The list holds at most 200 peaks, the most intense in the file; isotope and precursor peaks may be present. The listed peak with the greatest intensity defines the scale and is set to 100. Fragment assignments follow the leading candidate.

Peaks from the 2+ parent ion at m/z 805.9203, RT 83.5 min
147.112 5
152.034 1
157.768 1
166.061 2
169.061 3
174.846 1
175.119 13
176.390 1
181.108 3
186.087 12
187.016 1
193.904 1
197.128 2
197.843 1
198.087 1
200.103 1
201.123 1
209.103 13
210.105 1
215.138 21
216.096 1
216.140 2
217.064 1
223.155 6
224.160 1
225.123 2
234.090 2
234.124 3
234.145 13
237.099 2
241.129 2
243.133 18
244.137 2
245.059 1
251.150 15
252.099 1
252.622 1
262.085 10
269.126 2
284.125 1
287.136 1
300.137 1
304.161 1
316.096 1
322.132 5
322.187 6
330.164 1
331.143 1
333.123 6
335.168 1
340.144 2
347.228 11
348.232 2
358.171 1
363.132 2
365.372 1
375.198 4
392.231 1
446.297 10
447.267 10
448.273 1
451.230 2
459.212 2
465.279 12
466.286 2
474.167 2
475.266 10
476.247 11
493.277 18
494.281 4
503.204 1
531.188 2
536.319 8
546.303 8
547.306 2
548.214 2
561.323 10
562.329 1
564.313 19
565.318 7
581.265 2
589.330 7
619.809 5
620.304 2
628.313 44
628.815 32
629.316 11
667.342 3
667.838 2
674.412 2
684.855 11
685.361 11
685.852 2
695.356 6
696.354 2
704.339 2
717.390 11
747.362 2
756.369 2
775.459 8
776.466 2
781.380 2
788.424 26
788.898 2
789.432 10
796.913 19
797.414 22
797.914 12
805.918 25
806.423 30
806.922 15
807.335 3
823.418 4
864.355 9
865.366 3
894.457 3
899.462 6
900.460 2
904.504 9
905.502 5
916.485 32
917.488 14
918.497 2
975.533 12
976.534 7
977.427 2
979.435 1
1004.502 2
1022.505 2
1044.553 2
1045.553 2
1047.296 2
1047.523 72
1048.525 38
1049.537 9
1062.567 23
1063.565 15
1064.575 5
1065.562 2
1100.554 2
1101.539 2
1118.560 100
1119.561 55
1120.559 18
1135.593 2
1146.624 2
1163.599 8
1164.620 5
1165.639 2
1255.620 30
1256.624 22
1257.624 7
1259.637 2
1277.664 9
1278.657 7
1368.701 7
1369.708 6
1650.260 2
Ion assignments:
175.12 → y1
181.11 → int. HA-CO
200.10 → int. QA
209.10 → int. HA
210.11 → int. HA 13C
215.14 → a2
216.14 → a2 13C
223.16 → int. LH-CO
224.16 → int. LH-CO 13C
225.12 → b2-H2O
243.13 → b2
244.14 → b2 13C
251.15 → int. LH
287.14 → y2-NH3
304.16 → y2
322.19 → int. LHA
331.14 → int. AMQ
340.14 → int. HAM
358.17 → y3-NH3
375.20 → y3
465.28 → a4
466.29 → a4 13C
475.27 → b4-H2O
476.25 → y4
493.28 → b4
494.28 → b4 13C
536.32 → a5
546.30 → b5-H2O
547.31 → b5-H2O 13C
564.31 → b5
565.32 → b5 13C
589.33 → y5
628.31 → y11++
628.82 → y11++ 13C
629.32 → y11++ 13C2
684.86 → y12++
685.36 → y12++ 13C
695.36 → b6
696.35 → b6 13C
717.39 → y6
788.42 → y7
789.43 → y7 13C
796.91 → prec-H2O++
797.41 → prec-NH3++
797.91 → prec-NH3++ 13C
805.92 → prec++
806.42 → prec++ 13C
806.92 → prec++ 13C2
823.42 → b7
894.46 → b8
899.46 → y8-NH3
900.46 → y8-NH3 13C
916.49 → y8
917.49 → y8 13C
918.50 → y8 13C2
1004.50 → b9-H2O
1022.51 → b9
1047.52 → y9
1048.53 → y9 13C
1049.54 → y9 13C2
1100.55 → y10-H2O
1101.54 → y10-NH3
1118.56 → y10
1119.56 → y10 13C
1120.56 → y10 13C2
1135.59 → b10
1255.62 → y11
1256.62 → y11 13C
1257.62 → y11 13C2
1368.70 → y12
1369.71 → y12 13C
Best match: EILHAMQAQITAER, probability 0.99
Modifications: none; Formula: C68H115N21O22S; Calculated mass: 1609.8246 Da; Share of listed intensity explained: 75%; Bond coverage: 12 of 13; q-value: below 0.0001; Precursor neutral mass: 1609.826 Da; Order taken from the database: E1-I2
Likely interfering peptide: GQM(+15.99)NTSAETIDVLSK (2+, m/z 805.39): y1 147.11, b2 186.09, y2 234.15, b3 333.12, y3 347.23, y4 446.30, b5 548.21, y5 561.32, y6 674.41, y7 775.46, y8 904.50, y9 975.53, y10 1062.57, y12 1277.66

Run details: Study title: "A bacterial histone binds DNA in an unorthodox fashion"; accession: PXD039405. Protease for the digest: trypsin. The data were collected using HCD fragmentation.